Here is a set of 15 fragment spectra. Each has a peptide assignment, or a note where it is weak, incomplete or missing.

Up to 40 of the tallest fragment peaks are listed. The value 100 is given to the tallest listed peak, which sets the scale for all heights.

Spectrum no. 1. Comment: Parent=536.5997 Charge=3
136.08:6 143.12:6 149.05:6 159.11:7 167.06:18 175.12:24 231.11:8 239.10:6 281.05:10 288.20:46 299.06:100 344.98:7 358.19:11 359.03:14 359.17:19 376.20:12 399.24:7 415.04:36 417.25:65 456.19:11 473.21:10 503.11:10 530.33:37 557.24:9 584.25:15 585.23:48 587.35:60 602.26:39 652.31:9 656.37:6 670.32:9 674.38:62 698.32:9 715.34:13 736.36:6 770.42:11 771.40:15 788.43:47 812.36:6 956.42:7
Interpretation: no peptide assigned

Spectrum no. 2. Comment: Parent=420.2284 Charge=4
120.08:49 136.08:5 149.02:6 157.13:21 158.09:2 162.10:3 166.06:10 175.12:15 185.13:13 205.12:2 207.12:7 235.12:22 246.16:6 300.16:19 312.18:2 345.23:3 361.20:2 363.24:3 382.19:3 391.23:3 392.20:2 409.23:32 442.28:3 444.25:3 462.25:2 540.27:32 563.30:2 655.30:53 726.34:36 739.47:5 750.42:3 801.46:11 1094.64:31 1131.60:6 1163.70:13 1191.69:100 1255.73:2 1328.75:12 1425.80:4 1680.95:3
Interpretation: unknown

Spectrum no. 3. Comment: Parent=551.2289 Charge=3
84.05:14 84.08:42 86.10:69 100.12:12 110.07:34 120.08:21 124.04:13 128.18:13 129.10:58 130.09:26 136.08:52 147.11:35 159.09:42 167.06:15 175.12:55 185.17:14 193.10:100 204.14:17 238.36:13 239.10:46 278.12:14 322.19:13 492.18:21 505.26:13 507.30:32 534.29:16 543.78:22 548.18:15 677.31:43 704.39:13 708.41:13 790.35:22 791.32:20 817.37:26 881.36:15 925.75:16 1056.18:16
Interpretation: not identified

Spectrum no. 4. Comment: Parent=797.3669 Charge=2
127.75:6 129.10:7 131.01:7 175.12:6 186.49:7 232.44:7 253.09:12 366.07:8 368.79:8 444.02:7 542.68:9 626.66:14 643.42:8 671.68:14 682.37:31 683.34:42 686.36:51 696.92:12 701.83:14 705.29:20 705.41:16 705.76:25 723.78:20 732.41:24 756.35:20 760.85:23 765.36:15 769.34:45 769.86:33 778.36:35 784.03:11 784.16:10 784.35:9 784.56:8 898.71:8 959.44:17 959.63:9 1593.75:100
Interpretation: no confident match

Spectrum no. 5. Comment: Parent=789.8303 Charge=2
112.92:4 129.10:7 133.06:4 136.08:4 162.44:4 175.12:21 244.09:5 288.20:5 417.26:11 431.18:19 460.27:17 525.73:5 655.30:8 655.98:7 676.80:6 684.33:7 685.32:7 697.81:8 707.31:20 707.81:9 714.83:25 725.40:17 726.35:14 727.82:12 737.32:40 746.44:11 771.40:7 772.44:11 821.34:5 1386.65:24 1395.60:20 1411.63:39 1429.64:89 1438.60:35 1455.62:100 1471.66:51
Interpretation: unknown

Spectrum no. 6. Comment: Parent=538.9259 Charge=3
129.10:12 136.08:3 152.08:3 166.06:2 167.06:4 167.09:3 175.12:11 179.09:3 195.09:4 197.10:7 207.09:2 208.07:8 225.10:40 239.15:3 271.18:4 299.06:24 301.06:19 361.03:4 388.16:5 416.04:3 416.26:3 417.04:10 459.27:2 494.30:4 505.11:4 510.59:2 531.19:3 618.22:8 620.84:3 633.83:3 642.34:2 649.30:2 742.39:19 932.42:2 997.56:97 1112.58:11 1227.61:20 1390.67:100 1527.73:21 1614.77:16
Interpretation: unassigned

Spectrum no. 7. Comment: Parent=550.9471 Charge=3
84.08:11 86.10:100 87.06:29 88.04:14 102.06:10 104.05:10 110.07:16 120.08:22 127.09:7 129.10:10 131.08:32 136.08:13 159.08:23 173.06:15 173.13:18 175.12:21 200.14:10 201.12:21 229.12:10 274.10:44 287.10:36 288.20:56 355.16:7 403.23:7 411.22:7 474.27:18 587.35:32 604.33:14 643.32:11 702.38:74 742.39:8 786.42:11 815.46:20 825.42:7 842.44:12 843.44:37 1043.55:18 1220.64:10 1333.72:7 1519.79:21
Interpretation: MGEIVTDRLEANFR
ID confidence: 45%
Runners-up: n/a
Peak identities:
| m/z | ion |
|---|---|
| 86.10 | immonium L/I |
| 87.06 | immonium N |
| 88.04 | immonium D |
| 102.06 | immonium E |
| 104.05 | immonium M |
| 120.08 | immonium F |
| 175.12 | y(1) |
| 1220.64 | y(10) |
| 1333.72 | y(11) |
| 1519.79 | y(13) |

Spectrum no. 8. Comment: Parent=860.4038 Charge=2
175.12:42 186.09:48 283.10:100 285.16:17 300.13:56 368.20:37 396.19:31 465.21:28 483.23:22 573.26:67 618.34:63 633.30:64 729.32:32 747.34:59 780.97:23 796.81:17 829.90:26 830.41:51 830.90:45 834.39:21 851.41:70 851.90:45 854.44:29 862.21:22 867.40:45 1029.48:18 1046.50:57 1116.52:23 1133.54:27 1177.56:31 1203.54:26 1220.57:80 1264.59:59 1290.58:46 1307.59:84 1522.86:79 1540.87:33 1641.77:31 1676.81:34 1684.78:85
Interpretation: no confident match

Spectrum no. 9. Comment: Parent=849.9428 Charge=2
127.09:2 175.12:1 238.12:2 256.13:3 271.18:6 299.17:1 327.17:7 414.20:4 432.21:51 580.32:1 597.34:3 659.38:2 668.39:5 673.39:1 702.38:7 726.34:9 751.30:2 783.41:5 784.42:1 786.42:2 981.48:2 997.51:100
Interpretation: no peptide assigned

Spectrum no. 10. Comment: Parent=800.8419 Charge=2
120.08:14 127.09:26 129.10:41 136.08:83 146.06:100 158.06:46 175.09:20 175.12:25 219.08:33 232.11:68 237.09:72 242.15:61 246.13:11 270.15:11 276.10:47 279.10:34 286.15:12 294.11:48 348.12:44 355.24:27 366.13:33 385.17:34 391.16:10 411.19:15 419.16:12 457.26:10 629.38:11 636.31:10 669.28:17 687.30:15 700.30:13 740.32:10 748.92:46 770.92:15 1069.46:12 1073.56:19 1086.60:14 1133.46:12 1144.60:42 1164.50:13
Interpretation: not identified

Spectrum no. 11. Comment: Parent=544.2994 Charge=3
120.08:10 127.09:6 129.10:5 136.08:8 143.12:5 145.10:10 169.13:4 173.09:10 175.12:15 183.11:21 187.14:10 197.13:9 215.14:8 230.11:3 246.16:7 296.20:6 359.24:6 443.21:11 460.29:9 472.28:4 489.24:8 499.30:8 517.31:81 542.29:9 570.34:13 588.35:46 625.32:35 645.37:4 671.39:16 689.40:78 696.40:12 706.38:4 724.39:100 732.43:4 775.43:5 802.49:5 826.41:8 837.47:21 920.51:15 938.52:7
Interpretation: unknown

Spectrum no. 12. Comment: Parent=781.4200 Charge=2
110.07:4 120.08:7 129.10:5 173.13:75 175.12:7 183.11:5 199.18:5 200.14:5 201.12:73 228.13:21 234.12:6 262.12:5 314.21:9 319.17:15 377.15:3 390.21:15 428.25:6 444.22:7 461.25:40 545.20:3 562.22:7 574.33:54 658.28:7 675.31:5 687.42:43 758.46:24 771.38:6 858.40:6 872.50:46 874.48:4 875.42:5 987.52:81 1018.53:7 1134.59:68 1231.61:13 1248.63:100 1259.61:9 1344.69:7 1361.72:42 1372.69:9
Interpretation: unidentified

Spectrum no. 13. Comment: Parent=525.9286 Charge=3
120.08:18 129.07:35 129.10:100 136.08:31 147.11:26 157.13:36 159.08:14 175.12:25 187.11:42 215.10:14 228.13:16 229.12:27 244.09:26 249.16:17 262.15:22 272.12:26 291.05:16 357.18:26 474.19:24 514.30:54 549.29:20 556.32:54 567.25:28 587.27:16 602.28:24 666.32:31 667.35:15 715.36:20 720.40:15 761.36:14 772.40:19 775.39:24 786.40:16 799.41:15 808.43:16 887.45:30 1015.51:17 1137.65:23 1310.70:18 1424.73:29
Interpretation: none found

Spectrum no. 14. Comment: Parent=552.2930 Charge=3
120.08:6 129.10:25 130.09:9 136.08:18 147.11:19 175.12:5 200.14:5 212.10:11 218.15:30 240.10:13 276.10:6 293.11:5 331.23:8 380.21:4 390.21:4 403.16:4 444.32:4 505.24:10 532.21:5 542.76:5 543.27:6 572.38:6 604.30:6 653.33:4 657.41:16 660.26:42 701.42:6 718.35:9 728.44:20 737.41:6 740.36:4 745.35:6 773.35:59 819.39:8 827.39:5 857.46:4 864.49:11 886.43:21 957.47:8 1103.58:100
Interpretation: no confident match

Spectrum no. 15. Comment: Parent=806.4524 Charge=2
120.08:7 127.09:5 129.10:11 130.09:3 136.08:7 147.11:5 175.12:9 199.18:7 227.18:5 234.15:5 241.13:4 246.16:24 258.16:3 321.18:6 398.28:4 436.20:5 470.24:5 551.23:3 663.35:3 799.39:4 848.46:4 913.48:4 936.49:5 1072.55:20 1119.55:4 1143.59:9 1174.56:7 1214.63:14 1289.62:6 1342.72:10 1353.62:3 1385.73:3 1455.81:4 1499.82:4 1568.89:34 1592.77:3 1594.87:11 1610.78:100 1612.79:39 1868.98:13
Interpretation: unassigned

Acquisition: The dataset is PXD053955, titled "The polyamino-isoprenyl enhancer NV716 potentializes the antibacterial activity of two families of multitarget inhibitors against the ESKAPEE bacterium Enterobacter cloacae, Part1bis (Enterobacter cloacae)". The sample was obtained from Enterobacter cloacae. The enzyme used for digestion was trypsin. Acquisition was done on Q Exactive Plus. Fragments with a clear isotope pattern were recalculated as singly charged ions.